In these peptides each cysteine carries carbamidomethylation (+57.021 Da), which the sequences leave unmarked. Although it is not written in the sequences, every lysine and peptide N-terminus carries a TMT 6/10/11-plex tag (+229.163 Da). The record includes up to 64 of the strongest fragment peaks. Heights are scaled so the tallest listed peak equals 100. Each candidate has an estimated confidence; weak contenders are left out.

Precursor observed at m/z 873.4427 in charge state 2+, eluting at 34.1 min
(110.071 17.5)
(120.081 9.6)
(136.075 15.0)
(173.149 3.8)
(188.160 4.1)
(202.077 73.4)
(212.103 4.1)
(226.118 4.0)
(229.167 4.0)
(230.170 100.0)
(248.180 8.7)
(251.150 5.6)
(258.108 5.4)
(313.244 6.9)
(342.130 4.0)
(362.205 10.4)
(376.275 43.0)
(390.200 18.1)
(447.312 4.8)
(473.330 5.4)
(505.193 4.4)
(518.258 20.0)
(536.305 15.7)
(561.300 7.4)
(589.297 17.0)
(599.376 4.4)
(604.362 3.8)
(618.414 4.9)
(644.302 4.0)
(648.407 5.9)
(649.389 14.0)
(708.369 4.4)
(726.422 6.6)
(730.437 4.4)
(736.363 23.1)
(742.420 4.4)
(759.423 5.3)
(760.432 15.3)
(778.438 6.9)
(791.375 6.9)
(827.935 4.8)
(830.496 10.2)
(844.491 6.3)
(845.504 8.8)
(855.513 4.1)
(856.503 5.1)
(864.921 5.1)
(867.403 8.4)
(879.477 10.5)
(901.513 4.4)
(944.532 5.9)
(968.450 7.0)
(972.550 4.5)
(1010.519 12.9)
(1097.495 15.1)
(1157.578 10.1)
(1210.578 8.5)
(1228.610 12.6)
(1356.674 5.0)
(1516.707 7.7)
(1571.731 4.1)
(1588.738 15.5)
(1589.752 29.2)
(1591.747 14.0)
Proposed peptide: CQAFMTELCK - 0.99
Formula: C69[13C]8H126N16[15N]2O21S3; Share of listed intensity explained: 50%; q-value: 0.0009; Neutral mass: 1744.871 Da; Specificity: one end was not made by the enzyme
Matched peaks: y1 376.275, y2 536.305, y3 649.389, y4 778.438, y5 879.477, y6 1010.519, y7 1157.578, y9 1356.674, b1 390.200, b2 518.258, b3 589.297, b4 736.363, b5 867.403, b6 968.450, b7 1097.495, b8 1210.578, a1 362.205, a3 561.300, a4 708.369, prec-NH3++ 864.921, imm. F 120.081, whole tag 230.170

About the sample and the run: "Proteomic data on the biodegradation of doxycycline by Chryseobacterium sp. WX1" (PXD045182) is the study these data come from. Sample species: Chryseobacterium sp. P567. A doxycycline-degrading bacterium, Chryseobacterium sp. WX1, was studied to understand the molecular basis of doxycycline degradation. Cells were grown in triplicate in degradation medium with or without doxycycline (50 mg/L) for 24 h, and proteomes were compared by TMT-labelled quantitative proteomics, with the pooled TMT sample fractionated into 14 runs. Experimental condition: strain: WX1; material: cells; time: 24 h; medium: doxycycline degradation medium. The proteins underwent trypsin digestion. Fragment spectra were generated by HCD and measured on Orbitrap Exploris 480.